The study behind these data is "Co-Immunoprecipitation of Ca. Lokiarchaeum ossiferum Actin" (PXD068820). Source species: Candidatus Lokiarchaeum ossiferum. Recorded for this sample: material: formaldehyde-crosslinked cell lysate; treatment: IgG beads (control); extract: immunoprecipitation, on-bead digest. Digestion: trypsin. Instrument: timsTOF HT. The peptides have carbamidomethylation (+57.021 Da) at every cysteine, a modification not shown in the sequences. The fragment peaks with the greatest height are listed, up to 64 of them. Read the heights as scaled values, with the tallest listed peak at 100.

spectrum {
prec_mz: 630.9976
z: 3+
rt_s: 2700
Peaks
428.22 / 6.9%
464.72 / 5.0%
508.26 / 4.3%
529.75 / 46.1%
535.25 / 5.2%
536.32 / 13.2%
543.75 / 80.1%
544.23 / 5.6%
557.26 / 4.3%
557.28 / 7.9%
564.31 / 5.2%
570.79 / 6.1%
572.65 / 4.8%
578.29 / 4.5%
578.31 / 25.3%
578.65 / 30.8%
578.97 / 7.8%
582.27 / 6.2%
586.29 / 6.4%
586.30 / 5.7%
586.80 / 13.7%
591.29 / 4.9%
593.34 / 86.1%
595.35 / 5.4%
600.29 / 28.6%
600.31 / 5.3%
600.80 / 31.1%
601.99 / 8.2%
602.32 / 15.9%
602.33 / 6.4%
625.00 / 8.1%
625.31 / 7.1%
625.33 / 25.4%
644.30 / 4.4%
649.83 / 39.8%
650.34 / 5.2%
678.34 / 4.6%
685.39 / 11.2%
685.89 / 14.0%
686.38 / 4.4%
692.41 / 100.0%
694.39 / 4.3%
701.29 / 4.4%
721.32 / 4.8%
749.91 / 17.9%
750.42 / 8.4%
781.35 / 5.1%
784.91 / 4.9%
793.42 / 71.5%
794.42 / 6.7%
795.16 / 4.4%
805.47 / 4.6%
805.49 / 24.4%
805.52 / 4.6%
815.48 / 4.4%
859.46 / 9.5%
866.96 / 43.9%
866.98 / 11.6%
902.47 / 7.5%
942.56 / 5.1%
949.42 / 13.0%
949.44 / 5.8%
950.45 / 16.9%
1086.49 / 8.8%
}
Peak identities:
536.32  y4
593.34  y5 +G
692.41  y6 +V
805.49  y7 +L
942.56  y8 +H
685.39  y12 2+
749.91  y13 2+ +E
793.42  y14 2+ +S
866.96  y15 2+ +F
578.31  y15 3+
902.47  y16 2+ +A
601.99  y16 3+
949.44  b9
1086.49  b10 +H
543.75  b10 2+
600.29  b11 2+ +L
649.83  b12 2+ +V
678.34  b13 2+ +G
784.91  y14-NH3 2+
535.25  b10-NH3 2+
591.29  b11-H2O 2+
625.00  prec-H2O 3+
625.33  prec-NH3 3+
578.65  y15 3+ M+1
600.80  b11 2+ M+1
602.32  y16 3+ M+1
685.89  y12 2+ M+1
Leading candidate: SAFSEVRGDHLVGFTLR
Posterior probability: 99%
Close rivals: -
Modifications: none
Molecular formula: C84H131N25O25
Calculated monoisotopic mass: 1889.9748 Da
Precursor mass error: -2.0 ppm
Explained intensity: 72%
Backbone bonds with an ion: 10 of 16
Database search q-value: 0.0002
From protein: 3-ketoacyl-CoA thiolase (NEF87_001314, A0ABY6HRC0)
Residues: 28-44
Neutral mass: 1889.971 Da